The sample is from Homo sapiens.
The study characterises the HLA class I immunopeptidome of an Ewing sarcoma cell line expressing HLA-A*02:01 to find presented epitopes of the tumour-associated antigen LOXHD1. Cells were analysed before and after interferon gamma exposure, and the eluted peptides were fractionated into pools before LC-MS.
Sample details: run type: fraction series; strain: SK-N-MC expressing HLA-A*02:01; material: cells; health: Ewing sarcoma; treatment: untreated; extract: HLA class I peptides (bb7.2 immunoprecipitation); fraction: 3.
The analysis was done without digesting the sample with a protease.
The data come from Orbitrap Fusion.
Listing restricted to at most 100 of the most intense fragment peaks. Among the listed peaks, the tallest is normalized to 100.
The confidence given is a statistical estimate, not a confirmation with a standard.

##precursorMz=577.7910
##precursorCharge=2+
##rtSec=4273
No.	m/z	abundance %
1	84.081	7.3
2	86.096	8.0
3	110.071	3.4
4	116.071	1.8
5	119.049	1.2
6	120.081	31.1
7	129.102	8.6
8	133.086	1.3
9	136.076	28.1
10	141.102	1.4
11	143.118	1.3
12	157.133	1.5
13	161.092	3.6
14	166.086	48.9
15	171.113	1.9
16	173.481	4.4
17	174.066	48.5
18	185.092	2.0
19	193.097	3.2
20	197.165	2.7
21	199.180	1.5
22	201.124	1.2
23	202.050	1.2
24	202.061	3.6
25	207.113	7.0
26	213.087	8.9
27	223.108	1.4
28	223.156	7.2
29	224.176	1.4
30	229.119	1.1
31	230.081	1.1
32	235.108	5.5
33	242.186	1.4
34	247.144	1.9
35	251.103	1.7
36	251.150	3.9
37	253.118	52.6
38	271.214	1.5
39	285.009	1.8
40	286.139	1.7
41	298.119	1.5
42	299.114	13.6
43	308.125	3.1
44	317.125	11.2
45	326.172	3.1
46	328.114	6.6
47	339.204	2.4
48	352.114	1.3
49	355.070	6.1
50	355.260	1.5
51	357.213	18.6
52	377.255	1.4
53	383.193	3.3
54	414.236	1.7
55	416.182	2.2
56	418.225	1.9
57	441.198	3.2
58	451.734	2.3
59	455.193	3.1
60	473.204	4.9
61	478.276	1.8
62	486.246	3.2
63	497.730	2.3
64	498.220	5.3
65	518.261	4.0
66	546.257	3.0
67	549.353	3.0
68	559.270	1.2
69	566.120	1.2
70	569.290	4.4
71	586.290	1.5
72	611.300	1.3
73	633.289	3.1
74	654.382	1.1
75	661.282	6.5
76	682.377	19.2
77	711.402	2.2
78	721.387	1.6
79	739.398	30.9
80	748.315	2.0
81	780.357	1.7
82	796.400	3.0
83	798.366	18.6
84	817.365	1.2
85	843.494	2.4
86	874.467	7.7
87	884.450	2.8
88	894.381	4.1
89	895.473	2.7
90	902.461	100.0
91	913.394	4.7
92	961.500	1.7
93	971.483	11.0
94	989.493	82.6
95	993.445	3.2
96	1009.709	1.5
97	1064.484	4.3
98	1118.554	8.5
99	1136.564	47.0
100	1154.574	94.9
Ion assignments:
mz,ion
166.09,y1 +F
253.12,y2 +S
416.18,y3 +Y
473.20,y4 +G
586.29,y5 +L
798.37,y7 +PD
913.39,y8 +D
242.19,b2 +KI
357.21,b3 +D
569.29,b5 +PD
682.38,b6 +L
739.40,b7 +G
902.46,b8 +Y
451.73,b8^2
989.49,b9 +S
235.11,y2-H2O
455.19,y4-H2O
780.36,y7-H2O
224.18,b2-H2O
339.20,b3-H2O
721.39,b7-H2O
884.45,b8-H2O
971.48,b9-H2O
486.25,b9-H2O^2
654.38,a6
711.40,a7
874.47,a8
961.50,a9
1154.57,precursor
143.12,internal LG-CO
171.11,internal LG
185.09,internal DP-CO
201.12,internal ID-CO
213.09,internal DP
223.11,internal YS-CO
229.12,internal ID
251.10,internal YS
286.14,internal DLG
308.13,internal GYS
326.17,internal IDP
328.11,internal DPD
383.19,internal PDLG
441.20,internal IDPD
546.26,internal PDLGY
633.29,internal PDLGYS
84.08,immonium K-NH3
86.10,immonium L/I
120.08,immonium F
136.08,immonium Y
Best match: KIDPDLGYSF (99%)
Modifications: none | Chemical formula: C54H79N11O17 | Calculated mass: 1153.5655 Da | Error: +1.7 ppm | Share of listed intensity explained: 72% | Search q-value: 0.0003 | Species: Homo sapiens